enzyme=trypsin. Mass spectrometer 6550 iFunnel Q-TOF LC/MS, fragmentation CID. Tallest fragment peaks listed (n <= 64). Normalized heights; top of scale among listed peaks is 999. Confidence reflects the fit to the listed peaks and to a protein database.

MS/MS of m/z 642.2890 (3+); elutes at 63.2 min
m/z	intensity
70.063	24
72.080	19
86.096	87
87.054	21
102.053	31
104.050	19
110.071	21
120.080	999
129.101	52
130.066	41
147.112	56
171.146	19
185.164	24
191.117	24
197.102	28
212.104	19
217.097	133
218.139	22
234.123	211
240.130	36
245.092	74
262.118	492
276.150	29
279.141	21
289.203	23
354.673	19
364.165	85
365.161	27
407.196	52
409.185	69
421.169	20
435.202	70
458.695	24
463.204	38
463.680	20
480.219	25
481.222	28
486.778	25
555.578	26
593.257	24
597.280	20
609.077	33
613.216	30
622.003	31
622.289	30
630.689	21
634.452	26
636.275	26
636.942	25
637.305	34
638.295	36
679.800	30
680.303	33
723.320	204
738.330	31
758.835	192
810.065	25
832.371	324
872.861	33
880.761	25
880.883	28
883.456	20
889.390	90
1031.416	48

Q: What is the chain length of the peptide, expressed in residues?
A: 16 residues.

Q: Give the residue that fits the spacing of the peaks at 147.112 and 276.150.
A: The peaks are 129.038 apart, matching glutamate (E) with residue mass 129.043.

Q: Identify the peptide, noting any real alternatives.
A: FNFASDVLDHWADMEK
How sure: secure

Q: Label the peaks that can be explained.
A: 147.112 is y1 | 276.150 is y2 | 407.196 is y3 | 593.257 is y5 | 458.695 is y7 2+ | 1031.416 is y8 | 622.289 is y10 2+ | 679.800 is y11 2+ | 723.320 is y12 2+ | 758.835 is y13 2+ | 832.371 is y14 2+ | 889.390 is y15 2+ | 262.118 is b2 | 409.185 is b3 | 480.219 is b4 | 129.101 is y1-H2O | 130.066 is y2-NH3 2+ | 245.092 is b2-NH3 | 234.123 is a2 | 636.275 is precursor-H2O 3+ | 421.169 is internal FASD | 72.080 is V immonium | 86.096 is L/I immonium | 87.054 is N immonium | 102.053 is E immonium | 104.050 is M immonium | 110.071 is H immonium | 120.080 is F immonium | 680.303 is y11 2+ isotope

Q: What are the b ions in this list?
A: b2, b3 and b4.

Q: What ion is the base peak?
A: At m/z 120.080 the ion is F immonium, which denotes the immonium ion of phenylalanine.

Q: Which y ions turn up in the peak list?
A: y1, y2, y3, y5, y7, y8, y10, y11, y12, y13, y14 and y15.

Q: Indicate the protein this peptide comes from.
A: Acyl-coenzyme A synthetase ACSM2A, mitochondrial (ACSM2A, Q08AH3), residues 44 to 59 (other genes whose proteins hold it: 1).